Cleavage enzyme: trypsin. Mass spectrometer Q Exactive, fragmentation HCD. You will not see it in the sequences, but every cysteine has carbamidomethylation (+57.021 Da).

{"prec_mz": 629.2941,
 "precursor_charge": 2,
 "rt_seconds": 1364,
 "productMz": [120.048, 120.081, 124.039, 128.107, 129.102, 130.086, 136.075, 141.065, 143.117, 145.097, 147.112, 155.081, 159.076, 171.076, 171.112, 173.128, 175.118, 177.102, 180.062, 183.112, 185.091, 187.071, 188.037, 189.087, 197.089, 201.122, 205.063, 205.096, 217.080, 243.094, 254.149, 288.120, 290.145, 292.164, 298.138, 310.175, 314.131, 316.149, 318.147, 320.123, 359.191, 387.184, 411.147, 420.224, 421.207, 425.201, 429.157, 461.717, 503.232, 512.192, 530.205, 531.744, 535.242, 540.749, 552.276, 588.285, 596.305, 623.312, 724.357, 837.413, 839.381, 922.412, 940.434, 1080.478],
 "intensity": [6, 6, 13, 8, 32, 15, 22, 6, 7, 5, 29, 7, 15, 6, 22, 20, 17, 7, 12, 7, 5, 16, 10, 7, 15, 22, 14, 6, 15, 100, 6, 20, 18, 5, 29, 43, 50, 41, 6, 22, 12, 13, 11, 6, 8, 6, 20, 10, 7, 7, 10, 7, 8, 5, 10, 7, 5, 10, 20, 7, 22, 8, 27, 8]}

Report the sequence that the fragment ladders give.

At charge 2+, a precursor m/z of 629.2941 gives a neutral mass of 1256.574 Da.

y series from the C-terminal end, starting value H2O + H+ (19.018):
y1 147.112: +128.094 = K
y2 310.175: +163.063 = Y
y4 552.276: +242.101 = a gap that fits N + Q (order open)
y5 623.312: +71.036 = A
y6 724.357: +101.045 = T
y7 839.381: +115.024 = D
y8 940.434: +101.053 = T
Interval from the last y ion to the full peptide (MH+): 317.15 = an unassigned stretch

b series, N-terminal end first, starting from the mass of a proton (1.007):
b2 171.112: +170.105 = a gap that fits A + V, or G + L/I (order open)
b3 318.147: +147.035 = M(+15.99)

So far the sequence reads [170.105]M(ox)TDTA[242.101]YK, with masses in place of the unread parts.

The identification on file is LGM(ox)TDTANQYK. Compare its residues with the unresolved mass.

Gap 170.105 -> LG (170.106)
Gap 242.101 -> NQ (242.102)
The whole peptide comes to 1256.571 Da, against 1256.574 measured.

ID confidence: very high
Peak identities:
y1-H2O	129.102
y1-NH3	130.086
immonium Y	136.075
a2	143.117
y1	147.112
b2	171.112
b3-CH4SO	254.149
internal DTA	288.120
y2-H2O	292.164
y2	310.175
b3	318.147
y3-H2O	420.224
y3-NH3	421.207
y8-H2O++	461.717
y4	552.276
y5	623.312
y6	724.357
y7	839.381
y8	940.434